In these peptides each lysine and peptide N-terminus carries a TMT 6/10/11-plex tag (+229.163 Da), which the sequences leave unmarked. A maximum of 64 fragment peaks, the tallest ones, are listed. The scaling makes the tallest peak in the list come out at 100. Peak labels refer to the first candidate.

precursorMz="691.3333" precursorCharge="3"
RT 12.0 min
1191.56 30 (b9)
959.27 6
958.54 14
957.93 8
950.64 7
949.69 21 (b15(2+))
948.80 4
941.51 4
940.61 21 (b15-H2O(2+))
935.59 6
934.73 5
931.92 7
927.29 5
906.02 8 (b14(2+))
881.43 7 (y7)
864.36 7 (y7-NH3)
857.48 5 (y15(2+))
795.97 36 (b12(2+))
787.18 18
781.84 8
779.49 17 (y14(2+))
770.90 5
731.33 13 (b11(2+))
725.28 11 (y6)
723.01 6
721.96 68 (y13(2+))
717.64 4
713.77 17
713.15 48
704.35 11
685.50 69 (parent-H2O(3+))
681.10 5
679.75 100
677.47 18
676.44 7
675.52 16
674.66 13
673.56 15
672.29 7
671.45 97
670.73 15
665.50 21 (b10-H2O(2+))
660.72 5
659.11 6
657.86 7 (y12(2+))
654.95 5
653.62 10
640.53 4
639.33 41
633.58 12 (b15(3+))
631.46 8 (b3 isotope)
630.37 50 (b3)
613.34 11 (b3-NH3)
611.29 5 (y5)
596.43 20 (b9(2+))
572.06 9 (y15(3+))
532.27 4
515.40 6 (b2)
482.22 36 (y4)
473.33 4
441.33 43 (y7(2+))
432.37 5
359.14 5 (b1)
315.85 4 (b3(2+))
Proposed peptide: ERDQGGFGDRNEYGSR
Probability: 99%
Calculated monoisotopic mass: 2070.9670 Da | Precursor mass error: +5.3 ppm | Cleavages seen: 10 of 15 | Protein: Far upstream element-binding protein 2 (KHSRP, Q92945) | Residues: 305-320

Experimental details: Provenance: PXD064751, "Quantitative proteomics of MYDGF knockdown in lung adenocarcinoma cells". The specimen is from Homo sapiens. Protease for the digest: trypsin. Mass spectrometer: Orbitrap Fusion Lumos. Fragmentation method: CID. Fragment tolerance: 0.5 m/z.